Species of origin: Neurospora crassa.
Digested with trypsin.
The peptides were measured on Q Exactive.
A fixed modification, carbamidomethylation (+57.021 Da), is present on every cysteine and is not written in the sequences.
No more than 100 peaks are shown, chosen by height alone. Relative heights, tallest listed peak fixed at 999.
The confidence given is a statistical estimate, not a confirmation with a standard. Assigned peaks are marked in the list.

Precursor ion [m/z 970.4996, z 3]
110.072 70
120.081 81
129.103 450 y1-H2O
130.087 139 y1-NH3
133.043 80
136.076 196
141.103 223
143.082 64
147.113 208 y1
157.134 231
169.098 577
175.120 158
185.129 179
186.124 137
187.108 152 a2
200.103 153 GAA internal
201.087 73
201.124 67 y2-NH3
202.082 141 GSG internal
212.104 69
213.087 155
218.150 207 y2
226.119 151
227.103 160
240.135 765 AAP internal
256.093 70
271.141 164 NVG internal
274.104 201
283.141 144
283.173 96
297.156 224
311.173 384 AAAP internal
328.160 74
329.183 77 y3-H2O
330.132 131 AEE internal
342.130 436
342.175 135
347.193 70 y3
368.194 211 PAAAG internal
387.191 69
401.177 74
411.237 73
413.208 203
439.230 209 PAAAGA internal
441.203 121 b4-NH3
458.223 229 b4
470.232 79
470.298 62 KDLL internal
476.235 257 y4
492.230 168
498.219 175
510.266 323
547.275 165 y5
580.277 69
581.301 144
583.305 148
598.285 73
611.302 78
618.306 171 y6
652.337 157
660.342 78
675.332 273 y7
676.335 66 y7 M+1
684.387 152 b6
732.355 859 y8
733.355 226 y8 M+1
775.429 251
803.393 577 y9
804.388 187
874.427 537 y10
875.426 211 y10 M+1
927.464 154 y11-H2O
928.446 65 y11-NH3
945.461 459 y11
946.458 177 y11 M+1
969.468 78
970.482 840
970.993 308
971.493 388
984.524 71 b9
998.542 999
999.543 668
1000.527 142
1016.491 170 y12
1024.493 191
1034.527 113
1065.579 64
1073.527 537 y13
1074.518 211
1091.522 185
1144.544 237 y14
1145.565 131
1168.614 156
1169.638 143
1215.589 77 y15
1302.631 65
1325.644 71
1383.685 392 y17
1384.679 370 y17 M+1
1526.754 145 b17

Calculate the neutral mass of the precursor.
The calculation (m/z − 1.00728) × 3 returns 2908.477 Da.

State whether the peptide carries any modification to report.
No, none.

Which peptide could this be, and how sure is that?
DVKDLLSNVGSGGAAAAPAAAGAAAAGGAAEEAK - highly likely

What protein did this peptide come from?
Large ribosomal subunit protein P1 (NCU08960, Q7S796), residues 55 to 88.

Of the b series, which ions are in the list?
b4, b6, b9 and b17.

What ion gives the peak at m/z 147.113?
Assignment for m/z 147.113: y1, i.e. the last residue (K), charge 1+.